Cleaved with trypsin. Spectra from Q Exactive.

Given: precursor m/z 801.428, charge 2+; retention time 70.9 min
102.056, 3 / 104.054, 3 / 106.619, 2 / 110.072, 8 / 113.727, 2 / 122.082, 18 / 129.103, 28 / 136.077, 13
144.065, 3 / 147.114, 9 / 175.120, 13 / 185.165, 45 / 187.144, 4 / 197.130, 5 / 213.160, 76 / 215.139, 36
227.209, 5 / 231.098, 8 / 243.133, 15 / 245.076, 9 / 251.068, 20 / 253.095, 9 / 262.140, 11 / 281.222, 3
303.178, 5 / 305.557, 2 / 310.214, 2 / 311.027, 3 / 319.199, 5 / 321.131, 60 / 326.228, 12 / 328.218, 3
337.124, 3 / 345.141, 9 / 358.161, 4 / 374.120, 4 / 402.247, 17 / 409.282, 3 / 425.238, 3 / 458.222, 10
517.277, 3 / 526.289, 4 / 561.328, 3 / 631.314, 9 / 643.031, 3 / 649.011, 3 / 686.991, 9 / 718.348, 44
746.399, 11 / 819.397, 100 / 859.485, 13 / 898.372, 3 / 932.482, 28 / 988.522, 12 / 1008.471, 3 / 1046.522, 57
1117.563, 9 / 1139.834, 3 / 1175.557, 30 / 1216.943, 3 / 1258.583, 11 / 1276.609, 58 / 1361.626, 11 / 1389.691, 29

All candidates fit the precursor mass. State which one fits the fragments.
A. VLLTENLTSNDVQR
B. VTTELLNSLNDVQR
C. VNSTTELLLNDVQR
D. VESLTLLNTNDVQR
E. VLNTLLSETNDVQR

Answer: A, VLLTENLTSNDVQR. Matching b and y ions: 13 for A, 5 for B, 5 for C, 5 for D and 7 for E.

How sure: 0.99
Ion assignments: 175.120 = y1, 303.178 = y2, 402.247 = y3, 517.277 = y4, 631.314 = y5, 718.348 = y6, 819.397 = y7, 932.482 = y8, 1046.522 = y9, 1175.557 = y10, 1276.609 = y11, 1389.691 = y12, 213.160 = b2, 409.282 = b4-H2O, 185.165 = a2, 187.144 = int(LT-CO), 197.130 = int(LT-H2O), 215.139 = int(LT), 231.098 = int(TE), 345.141 = int(TEN), 458.222 = int(LTEN), 102.056 = E immonium